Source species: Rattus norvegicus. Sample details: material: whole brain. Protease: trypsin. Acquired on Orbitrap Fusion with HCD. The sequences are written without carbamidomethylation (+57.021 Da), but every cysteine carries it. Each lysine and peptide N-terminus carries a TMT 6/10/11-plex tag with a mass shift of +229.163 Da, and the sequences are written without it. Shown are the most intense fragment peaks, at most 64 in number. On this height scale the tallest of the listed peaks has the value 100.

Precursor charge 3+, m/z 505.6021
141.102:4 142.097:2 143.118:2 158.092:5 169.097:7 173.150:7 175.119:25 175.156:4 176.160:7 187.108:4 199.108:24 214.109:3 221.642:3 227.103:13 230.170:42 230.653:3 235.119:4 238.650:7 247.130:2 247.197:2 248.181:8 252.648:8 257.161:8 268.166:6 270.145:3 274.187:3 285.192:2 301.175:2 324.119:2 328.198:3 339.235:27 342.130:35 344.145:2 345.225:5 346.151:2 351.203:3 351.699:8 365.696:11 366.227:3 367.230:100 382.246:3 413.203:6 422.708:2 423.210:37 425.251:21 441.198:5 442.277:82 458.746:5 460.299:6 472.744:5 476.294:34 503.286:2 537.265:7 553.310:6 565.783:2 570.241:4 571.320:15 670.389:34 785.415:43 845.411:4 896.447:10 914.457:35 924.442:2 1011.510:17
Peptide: HHPEDVEPAVR
ID confidence: 0.99
Modified residues: only the fixed ones
Chemical formula: C63[13C]4H104N19[15N]O20
Calculated monoisotopic mass: 1513.7840 Da
Explained intensity: 88%
Bond coverage: 10 of 10
Source protein: Aldo-keto reductase family 1 member A1 (Akr1a1, P51635)
Residues: 86-96
Precursor neutral mass: 1513.784 Da
Explained peaks: 141.102 internal PA-CO | 158.092 y1-NH3+ | 169.097 internal PA | 175.119 y1+ | 199.108 internal PE-CO | 221.642 y4++ | 227.103 internal PE | 230.170 tag ion | 235.119 internal HP | 252.648 b2++ | 257.161 y2-NH3+ | 268.166 internal PAV | 274.187 y2+ | 301.175 b3++ | 324.119 internal PED-H2O | 328.198 y3-NH3+ | 339.235 a1+ | 342.130 internal PED | 344.145 internal EDV | 345.225 y3+ | 365.696 b4++ | 367.230 b1+ | 423.210 b5++ | 425.251 y4-NH3+ | 441.198 internal PEDV | 442.277 y4+ | 472.744 b6++ | 476.294 a2+ | 537.265 b7++ | 553.310 y5-H2O+ | 565.783 y10-H2O++ | 570.241 internal PEDVE | 571.320 y5+ | 670.389 y6+ | 785.415 y7+ | 845.411 b5+ | 896.447 y8-H2O+ | 914.457 y8+ | 1011.510 y9+